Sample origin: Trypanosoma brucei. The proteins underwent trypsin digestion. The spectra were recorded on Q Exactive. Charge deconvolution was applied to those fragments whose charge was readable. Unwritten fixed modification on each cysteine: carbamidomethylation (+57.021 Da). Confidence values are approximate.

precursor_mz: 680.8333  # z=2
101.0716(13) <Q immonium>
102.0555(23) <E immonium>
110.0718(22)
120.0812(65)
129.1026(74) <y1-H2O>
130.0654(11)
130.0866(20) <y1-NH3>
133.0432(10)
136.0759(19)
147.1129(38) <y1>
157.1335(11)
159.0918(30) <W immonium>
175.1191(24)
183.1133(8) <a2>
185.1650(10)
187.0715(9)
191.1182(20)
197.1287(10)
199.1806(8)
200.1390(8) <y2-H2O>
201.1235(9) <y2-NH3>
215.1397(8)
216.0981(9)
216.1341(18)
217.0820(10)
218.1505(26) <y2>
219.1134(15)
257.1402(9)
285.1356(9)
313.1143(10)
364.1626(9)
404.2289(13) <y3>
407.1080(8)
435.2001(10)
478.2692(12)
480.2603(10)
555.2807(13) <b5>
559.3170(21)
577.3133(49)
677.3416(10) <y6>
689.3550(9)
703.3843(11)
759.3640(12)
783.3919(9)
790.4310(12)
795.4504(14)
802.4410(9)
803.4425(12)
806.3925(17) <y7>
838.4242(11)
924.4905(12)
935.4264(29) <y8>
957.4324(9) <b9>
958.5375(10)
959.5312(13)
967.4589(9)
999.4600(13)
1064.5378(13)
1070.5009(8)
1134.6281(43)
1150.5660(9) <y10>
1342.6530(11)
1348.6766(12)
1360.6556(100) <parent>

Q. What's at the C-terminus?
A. Lysine, written K.

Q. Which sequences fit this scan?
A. [-17.0265]-QVSKEEAMAWAK - 0.99